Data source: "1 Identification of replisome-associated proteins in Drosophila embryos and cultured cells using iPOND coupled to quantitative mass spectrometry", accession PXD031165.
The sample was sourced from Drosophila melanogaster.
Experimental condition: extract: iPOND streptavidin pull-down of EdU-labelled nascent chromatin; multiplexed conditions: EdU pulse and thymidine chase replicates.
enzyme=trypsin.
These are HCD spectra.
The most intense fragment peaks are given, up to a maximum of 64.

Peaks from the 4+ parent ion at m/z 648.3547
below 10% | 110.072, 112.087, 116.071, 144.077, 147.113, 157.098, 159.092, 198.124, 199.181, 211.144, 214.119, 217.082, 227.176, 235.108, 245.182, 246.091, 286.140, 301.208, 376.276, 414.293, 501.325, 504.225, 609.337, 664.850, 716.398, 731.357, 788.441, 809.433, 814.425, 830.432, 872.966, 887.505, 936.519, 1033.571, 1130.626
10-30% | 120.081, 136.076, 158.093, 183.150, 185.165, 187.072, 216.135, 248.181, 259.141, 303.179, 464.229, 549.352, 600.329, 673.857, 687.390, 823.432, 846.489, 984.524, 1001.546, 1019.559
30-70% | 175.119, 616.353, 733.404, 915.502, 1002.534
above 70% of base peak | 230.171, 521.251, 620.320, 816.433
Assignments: 521.251 -> y5, 230.171 -> whole tag, 620.320 -> y6, 733.404 -> y7, 175.119 -> y1, 823.432 -> b14++, 259.141 -> y2-NH3, 464.229 -> y4, 846.489 -> y8, 673.857 -> b11++, 158.093 -> y1-NH3, 600.329 -> b10-H2O++, 664.850 -> b11-H2O++, 504.225 -> y5-NH3, 1130.626 -> b9, 214.119 -> internal-VGG, 246.091 -> internal-GGM, 609.337 -> b10++, 286.140 -> internal-GEV, 814.425 -> b14-H2O++, 112.087 -> imm R-NH3, 872.966 -> b15++
What it could be:
  ALSDAEVSK[+229.1629]SEIGEVLLVGGMTR (0.90)
Chemical formula: C108[13C]4H193N28[15N]O38S
Theoretical neutral mass: 2589.3887 Da
Error: +0.4 ppm
Explained intensity: 47%
Bond coverage: 10 of 22
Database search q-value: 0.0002
Protein: Heat shock 70 kDa protein cognate 5 (Hsc70-5, P29845)
Protein positions: 369-391
Protein's organism: Drosophila melanogaster
Order not shown by the fragments: A1-K9, I12-E14, G20-T22